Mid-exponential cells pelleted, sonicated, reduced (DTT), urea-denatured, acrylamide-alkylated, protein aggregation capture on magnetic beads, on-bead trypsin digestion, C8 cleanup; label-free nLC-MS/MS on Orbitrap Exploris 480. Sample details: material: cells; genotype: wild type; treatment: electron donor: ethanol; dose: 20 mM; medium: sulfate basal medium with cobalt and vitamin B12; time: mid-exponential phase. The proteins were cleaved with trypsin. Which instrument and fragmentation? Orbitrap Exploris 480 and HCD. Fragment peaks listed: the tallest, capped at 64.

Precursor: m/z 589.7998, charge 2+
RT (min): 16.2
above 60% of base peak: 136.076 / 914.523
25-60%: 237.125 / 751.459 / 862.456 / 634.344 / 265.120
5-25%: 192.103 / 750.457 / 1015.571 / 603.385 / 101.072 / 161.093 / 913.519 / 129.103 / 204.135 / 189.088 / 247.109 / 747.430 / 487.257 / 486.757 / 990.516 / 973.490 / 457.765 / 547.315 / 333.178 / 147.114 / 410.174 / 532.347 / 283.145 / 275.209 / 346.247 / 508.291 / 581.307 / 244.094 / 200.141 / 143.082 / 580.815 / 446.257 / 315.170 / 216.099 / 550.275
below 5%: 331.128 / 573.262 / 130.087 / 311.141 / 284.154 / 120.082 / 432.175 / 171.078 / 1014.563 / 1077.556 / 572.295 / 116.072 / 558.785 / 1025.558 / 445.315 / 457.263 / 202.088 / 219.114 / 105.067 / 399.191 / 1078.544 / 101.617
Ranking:
1. TSQDLSTLEGK: confident
Modified residues: none; Calculated mass: 1177.5826 Da; Intensity explained: 32%; From protein: Flagellar protein FliL (C3Y92_19880, A0A4P6HQG8); Protein positions: 157-167; Residues whose order the peaks leave open: T7-L8
Fragment assignments: {"147.114": "y1 +K", "204.135": "y2 +G", "333.178": "y3 +E", "547.315": "y5 +TL", "634.344": "y6 +S", "747.430": "y7 +L", "862.456": "y8 +D", "990.516": "y9 +Q", "1077.556": "y10 +S", "189.088": "b2 +TS", "432.175": "b4 +QD", "129.103": "y1-H2O", "130.087": "y1-NH3", "315.170": "y3-H2O", "973.490": "y9-NH3", "486.757": "y9-H2O²⁺", "171.078": "b2-H2O", "161.093": "a2", "331.128": "int(SQD)", "101.072": "immonium Q", "487.257": "y9-H2O²⁺+i"}
Another precursor seems to contribute: YTYFASVAKK [z=2] - b2 265.120, y2 275.209, y3 346.247, y4 445.315, y5 532.347, y6 603.385, y7 750.457, y8 913.519, y9 1014.563